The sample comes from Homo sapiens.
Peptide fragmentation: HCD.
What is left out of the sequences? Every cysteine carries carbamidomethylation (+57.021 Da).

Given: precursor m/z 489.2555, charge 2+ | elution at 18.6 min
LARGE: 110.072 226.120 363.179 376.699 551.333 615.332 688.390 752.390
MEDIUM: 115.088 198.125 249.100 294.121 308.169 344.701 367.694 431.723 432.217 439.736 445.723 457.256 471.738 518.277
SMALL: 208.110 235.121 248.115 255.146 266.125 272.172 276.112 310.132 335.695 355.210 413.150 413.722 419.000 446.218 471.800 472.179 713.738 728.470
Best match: PQHPVM(ox)PR (secure, 98%)
Formula: C42H68N14O11S | Calculated mass: 976.4913 Da | Mass error: +5.3 ppm | Explained intensity: 80% | Backbone bonds with an ion: 4 of 7 | Observed mass: 976.496 Da | Order not shown by the fragments: P1-Q2, V5-M6, P7-R8
Peak identities:
* 272.17 = y2 +PR
* 518.28 = y4 +VM(ox)
* 615.33 = y5 +P
* 308.17 = y5++
* 752.39 = y6 +H
* 376.70 = y6++
* 226.12 = b2 +PQ
* 363.18 = b3 +H
* 255.15 = y2-NH3
* 355.21 = y3-CH4SO
* 551.33 = y5-CH4SO
* 688.39 = y6-CH4SO
* 344.70 = y6-CH4SO++
* 432.22 = y7-NH3++
* 208.11 = b2-H2O
* 198.13 = a2
* 457.26 = precursor-CH4SO++
* 235.12 = HP internal
* 266.13 = QH internal
* 110.07 = H immonium